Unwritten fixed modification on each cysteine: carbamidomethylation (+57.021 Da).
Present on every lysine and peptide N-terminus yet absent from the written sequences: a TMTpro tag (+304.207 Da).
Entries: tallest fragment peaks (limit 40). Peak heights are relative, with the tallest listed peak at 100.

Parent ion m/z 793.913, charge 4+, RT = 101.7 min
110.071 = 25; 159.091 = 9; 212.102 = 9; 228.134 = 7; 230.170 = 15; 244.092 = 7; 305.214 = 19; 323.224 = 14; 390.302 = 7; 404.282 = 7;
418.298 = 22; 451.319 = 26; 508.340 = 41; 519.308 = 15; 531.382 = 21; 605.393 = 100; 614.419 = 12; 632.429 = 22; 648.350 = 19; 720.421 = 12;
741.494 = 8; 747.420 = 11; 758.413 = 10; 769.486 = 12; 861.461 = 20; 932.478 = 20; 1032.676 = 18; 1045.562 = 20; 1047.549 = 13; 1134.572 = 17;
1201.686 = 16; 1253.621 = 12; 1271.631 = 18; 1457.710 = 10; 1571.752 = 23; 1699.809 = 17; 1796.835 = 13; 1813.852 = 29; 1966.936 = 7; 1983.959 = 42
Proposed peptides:
1. VDEVNWSHWNQNLGIINEDPGK [near certain, 99%]
Chemical formula: C129[13C]14H216N34[15N]4O43; Monoisotopic mass: 3171.6235 Da; Cleavages seen: 17 of 21
Annotation:
ion	m/z
y3	605.393
b14	1983.959
y2	508.340
b12	1813.852
y1	451.319
imm(H)	110.071
b10	1571.752
b5	861.461
b3	648.350
tag ion	305.214
b8	1271.631
b11	1699.809
b7	1134.572
b2	519.308
b6	1047.549
b12-NH3	1796.835
y4	720.421
b8-H2O	1253.621
b4	747.420
b9	1457.710
imm(W)	159.091
b1	404.282
b14-NH3	1966.936
internal NL	228.134
internal NE	244.092

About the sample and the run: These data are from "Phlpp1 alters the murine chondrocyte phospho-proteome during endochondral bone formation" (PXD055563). The sample was prepared from Mus musculus. Conditions of this sample: material: chondrocytes; extract: total protein (unenriched); fraction: 03. The peptides come from proteins digested with trypsin. Spectra were acquired on Orbitrap Fusion Lumos.